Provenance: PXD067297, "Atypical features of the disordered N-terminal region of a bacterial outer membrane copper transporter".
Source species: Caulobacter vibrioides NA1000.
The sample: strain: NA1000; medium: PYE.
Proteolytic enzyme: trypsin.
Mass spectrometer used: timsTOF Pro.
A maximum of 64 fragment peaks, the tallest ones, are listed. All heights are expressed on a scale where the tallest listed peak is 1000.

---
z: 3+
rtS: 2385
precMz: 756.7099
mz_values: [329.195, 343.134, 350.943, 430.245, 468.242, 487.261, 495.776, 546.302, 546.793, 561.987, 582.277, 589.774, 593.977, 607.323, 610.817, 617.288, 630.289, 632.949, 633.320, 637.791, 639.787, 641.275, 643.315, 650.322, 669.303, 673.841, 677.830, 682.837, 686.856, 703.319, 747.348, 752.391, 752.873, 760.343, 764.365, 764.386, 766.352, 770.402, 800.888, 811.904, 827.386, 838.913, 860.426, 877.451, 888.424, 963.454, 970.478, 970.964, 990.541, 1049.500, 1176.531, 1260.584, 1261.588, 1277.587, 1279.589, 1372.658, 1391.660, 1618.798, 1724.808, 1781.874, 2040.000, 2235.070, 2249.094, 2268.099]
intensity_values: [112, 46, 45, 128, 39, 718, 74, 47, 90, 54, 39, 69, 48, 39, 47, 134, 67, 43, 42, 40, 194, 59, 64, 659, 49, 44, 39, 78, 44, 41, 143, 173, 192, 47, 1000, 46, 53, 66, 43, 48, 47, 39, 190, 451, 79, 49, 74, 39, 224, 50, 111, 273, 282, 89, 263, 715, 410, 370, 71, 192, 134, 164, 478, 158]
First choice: VENALDKDYQ(deam)TILNYGTPGR
Confidence: 95%
Formula: C99H154N26O35
Theoretical neutral mass: 2267.1070 Da
Error: +0.4 ppm
Matched intensity: 65%
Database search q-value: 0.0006
Protein match: Vitamin B12 receptor (CCNA_01826, A0A0H3C7I0)
Organism: Caulobacter vibrioides
Precursor neutral mass: 2267.108 Da
Peak annotations:
m/z 764.365: y7+
m/z 487.261: y5+
m/z 650.322: y6+
m/z 877.451: y8+
m/z 1391.660: b12+
m/z 1618.798: b14+
m/z 1261.588: b11-H2O+ isotope
m/z 1260.584: b11-H2O+
m/z 990.541: y9+
m/z 639.787: b11++
m/z 1781.874: b15+
m/z 752.873: b13++
m/z 860.426: y8-NH3+
m/z 752.391: b7-H2O+
m/z 2268.099: precursor+
m/z 747.348: y7-NH3+
m/z 2040.000: y18+
m/z 430.245: y4+
m/z 329.195: y3+
m/z 495.776: y9++
m/z 970.478: b17++
m/z 1724.808: y15-NH3+
m/z 770.402: b7+
m/z 546.302: y10++
m/z 610.817: y11++
m/z 800.888: b14-H2O++